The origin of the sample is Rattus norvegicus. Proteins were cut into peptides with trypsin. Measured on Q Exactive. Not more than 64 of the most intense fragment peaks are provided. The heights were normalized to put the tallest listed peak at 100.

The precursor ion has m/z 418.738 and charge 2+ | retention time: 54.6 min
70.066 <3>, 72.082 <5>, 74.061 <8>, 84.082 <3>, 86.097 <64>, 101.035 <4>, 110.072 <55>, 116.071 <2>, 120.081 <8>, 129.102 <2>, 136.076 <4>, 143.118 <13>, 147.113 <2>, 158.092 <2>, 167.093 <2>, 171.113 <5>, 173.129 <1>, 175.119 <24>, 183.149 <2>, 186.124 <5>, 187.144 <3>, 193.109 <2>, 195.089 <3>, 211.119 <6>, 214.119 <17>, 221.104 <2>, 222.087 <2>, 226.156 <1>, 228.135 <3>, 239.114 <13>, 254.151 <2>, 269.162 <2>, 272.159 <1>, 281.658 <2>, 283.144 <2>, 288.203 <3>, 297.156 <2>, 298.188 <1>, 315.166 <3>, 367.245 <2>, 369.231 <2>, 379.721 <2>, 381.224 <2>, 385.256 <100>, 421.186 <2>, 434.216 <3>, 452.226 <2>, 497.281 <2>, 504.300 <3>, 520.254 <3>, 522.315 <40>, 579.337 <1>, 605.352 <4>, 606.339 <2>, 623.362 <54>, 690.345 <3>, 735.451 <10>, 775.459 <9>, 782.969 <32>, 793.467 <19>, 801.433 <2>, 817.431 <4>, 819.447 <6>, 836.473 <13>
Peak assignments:
385.256	y3
86.097	Imm-L/I
110.072	Imm-H
623.362	y5
522.315	y4
175.119	y1
214.119	b2
836.473	parent
239.114	int. TH
74.061	Imm-T
211.119	int. TH-CO
186.124	a2
605.352	y5-H2O
101.035	b1
70.066	Imm-P
434.216	b4-H2O
315.166	b3
288.203	y2
297.156	b3-H2O
367.245	y3-H2O
158.092	y1-NH3
452.226	b4
606.339	y5-NH3
221.104	int. TH-H2O
Interpretation: (carb)-GLTHPIR 0.85
Modified residues: carbamylation on the N-terminus
Monoisotopic mass: 835.4664 Da
Matched intensity: 71%
Bond coverage: 6 of 6
Precursor neutral mass: 835.461 Da